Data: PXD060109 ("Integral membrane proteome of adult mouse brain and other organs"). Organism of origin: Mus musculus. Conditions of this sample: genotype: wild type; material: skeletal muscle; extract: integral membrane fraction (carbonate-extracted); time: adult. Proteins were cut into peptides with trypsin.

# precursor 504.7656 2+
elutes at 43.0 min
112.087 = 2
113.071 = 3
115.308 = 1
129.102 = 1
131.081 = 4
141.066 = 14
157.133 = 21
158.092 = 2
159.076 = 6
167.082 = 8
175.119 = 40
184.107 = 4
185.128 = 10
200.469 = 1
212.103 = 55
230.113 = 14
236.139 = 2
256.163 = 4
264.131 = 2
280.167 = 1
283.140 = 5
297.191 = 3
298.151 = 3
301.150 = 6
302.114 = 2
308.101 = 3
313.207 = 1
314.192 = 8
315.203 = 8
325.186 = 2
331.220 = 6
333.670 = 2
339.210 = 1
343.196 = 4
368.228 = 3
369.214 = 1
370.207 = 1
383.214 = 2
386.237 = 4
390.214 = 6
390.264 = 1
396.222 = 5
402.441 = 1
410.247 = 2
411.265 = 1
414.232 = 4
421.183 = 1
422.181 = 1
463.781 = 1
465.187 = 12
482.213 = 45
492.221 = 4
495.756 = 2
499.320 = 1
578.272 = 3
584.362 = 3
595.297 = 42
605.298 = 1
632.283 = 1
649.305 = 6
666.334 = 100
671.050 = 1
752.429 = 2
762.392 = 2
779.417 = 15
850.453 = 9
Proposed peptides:
1) GTAIAIC(triox)RR [90%]
Molecular formula: C39H73N15O14S
Monoisotopic mass: 1007.5182 Da
Cleavages seen: 7 of 8
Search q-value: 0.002
Organism: Mus musculus
Precursor neutral mass: 1007.517 Da
Residues whose order the peaks leave open: G1-T2
Identified fragments: 112.087 = immonium R-NH3, 131.081 = a2, 141.066 = b2-H2O, 157.133 = internal-AI-CO, 158.092 = y1-NH3, 159.076 = b2, 175.119 = y1, 185.128 = internal-AI, 212.103 = b3-H2O, 230.113 = b3, 256.163 = internal-AIA, 298.151 = y4(2+), 308.101 = internal-C(triox)R, 313.207 = y2-H2O, 314.192 = y2-NH3, 315.203 = a4, 325.186 = b4-H2O, 331.220 = y2, 333.670 = y5(2+), 343.196 = b4, 386.237 = a5, 390.214 = y6(2+), 396.222 = b5-H2O, 414.232 = b5, 421.183 = internal-IC(triox)R, 465.187 = y3-NH3, 482.213 = y3, 492.221 = internal-AIC(triox)R, 495.756 = precursor-H2O(2+), 578.272 = y4-NH3, 595.297 = y4, 649.305 = y5-NH3, 666.334 = y5, 762.392 = y6-NH3, 779.417 = y6, 850.453 = y7